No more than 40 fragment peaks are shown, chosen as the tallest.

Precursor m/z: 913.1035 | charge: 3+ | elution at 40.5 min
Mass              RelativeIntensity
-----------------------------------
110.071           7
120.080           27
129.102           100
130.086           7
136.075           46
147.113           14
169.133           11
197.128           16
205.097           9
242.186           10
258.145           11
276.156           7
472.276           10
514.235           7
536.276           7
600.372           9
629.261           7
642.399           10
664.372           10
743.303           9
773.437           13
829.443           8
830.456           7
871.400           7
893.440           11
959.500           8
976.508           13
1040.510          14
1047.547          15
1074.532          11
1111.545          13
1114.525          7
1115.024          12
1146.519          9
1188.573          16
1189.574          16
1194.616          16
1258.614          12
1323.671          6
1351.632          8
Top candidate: FGIKPVMGEDNYQFAFNDKM[Oxidation]IEK
Certainty: 0.99
Mods: oxidation on M20
Elemental formula: C124H185N29O37S2
Bonds covered: 17 of 22
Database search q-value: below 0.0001
Measured neutral mass: 2736.289 Da
Order not shown by the fragments: F1-G2, I3-K4, P5-V6, N17-D18, M20-I21
Fragment matches:
147.113  y1
276.156  y2
536.276  y4
664.372  y5
893.440  y7
1040.510  y8
1111.545  y9
1258.614  y10
1146.519  y19 2+
205.097  b2
642.399  b6
773.437  b7
830.456  b8
959.500  b9
1074.532  b10
1188.573  b11
1351.632  b12
129.102  y1-H2O
130.086  y1-NH3
258.145  y2-H2O
472.276  y4-CH4SO
600.372  y5-CH4SO
829.443  y7-CH4SO
976.508  y8-CH4SO
1047.547  y9-CH4SO
1194.616  y10-CH4SO
1114.525  y19-CH4SO 2+
169.133  int(PV-CO)
197.128  int(PV)
242.186  int(IK)
514.235  int(PVMGE)
629.261  int(PVMGED)
120.080  Imm-F
136.075  Imm-Y
1115.024  y19-CH4SO 2+ isotope
1189.574  b11 isotope

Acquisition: The sample was obtained from Prevotella intermedia ATCC 25611 = DSM 20706. Conditions of this sample: strain: ATCC 25611; medium: brain-heart infusion and tryptic soy broth with hemin, vitamin K and cysteine; time: 24 h growth. The enzyme used for digestion was trypsin. Instrument used: Orbitrap Fusion Lumos.